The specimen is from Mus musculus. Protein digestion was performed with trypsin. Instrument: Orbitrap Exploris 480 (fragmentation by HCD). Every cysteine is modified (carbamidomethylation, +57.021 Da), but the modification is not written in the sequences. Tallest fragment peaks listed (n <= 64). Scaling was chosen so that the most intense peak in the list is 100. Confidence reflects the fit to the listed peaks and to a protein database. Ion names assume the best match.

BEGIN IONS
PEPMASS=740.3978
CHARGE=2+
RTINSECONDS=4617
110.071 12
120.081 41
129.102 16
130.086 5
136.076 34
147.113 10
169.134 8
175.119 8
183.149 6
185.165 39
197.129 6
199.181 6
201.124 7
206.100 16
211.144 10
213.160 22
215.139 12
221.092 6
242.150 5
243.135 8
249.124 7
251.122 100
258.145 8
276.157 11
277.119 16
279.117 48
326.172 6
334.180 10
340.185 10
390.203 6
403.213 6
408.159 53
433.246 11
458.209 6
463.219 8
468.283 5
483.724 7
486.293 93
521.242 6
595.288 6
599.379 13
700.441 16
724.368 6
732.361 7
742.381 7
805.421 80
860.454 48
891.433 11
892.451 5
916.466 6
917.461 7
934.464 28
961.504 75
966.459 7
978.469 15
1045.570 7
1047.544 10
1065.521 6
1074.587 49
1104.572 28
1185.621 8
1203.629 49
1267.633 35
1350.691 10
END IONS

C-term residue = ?
The residue is arginine (R).

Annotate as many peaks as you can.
{"175.119": "y1", "595.288": "y5", "805.421": "y7", "403.213": "y7²⁺", "934.464": "y8", "1047.544": "y9", "1104.572": "y10", "1267.633": "y11", "213.160": "b2", "433.246": "b4", "185.165": "a2", "340.185": "internal-LEP", "390.203": "internal-IFE", "463.219": "internal-YGLE", "120.081": "F immonium", "136.076": "Y immonium"}

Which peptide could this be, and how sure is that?
VIYGLEPIFESGR - 0.99

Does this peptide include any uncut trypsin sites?
No site was missed.